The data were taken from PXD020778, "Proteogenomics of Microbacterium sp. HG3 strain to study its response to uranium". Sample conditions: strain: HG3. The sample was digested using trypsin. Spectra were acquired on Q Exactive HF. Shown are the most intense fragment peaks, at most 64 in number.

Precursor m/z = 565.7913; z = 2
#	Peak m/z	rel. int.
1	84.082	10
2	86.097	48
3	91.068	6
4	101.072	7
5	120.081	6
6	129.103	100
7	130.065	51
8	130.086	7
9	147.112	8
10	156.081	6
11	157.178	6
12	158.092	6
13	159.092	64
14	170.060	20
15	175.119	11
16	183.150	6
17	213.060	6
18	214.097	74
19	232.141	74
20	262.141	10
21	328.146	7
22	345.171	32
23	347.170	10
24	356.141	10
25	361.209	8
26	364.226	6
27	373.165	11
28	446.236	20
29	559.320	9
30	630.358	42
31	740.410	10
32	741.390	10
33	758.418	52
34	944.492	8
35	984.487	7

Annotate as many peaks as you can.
{"175.119": "y1 +R", "232.141": "y2 +G", "347.170": "y3 +D", "446.236": "y4 +V", "559.320": "y5 +I", "630.358": "y6 +A", "758.418": "y7 +Q", "944.492": "y8 +W", "373.165": "b2 +WW", "158.092": "y1-NH3", "740.410": "y7-H2O", "741.390": "y7-NH3", "345.171": "a2", "86.097": "imm L/I", "101.072": "imm Q", "159.092": "imm W"}

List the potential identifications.
WWQAIVDGR (prob. 0.99)

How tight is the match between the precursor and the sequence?
The computed m/z is 565.7907; the error is therefore +1.0 ppm.

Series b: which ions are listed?
b2.

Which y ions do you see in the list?
y1, y2, y3, y4, y5, y6, y7 and y8.

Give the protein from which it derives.
3'-5' exonuclease (MLI01_19570, A0A4Y4B8M2, Microbacterium maritypicum), residues 275 to 283 (not unique: other genes encoding it, 2).